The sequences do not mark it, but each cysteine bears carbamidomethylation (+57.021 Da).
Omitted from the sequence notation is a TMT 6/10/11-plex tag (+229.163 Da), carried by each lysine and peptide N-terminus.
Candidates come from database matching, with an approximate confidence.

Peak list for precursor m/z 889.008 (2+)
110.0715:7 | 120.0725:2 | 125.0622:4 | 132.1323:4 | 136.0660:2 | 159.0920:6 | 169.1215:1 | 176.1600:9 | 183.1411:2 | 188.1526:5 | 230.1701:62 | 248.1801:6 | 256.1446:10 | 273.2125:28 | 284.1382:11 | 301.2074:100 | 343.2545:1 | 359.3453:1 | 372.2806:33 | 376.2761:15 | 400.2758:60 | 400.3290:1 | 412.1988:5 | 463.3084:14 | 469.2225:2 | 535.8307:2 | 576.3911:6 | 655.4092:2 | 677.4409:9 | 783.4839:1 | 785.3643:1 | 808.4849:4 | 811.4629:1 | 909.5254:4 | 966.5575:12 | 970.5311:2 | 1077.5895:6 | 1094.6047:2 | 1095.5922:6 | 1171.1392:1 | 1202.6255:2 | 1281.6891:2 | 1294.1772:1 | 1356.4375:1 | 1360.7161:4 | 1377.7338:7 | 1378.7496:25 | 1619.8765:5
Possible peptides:
1. AVPWQGTMTLSK (0.99)
Chemical formula: C75[13C]8H135N17[15N]2O21S
Calculated mass: 1776.0010 Da
Backbone bonds with an ion: 10 of 11
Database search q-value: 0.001
Neutral mass: 1776.001 Da
Specificity: one end was not made by the enzyme
Peak labels: imm. W = 159.0920; intact tag = 230.1701; internal PW-CO = 256.1446; a1 = 273.2125; internal PW = 284.1382; b1 = 301.2074; a2 = 372.2806; y1 = 376.2761; b2 = 400.2758; internal PWQ = 412.1988; y2 = 463.3084; internal PWQG = 469.2225; y3 = 576.3911; y4 = 677.4409; y5 = 808.4849; b5 = 811.4629; y6 = 909.5254; y7 = 966.5575; y8-NH3 = 1077.5895; y8 = 1094.6047; y10-NH3 = 1360.7161; y10 = 1377.7338

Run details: Species of origin: Homo sapiens. The sample: material: secretome (cell culture supernatant). The enzyme used for digestion was trypsin. The measurements were made on Q Exactive.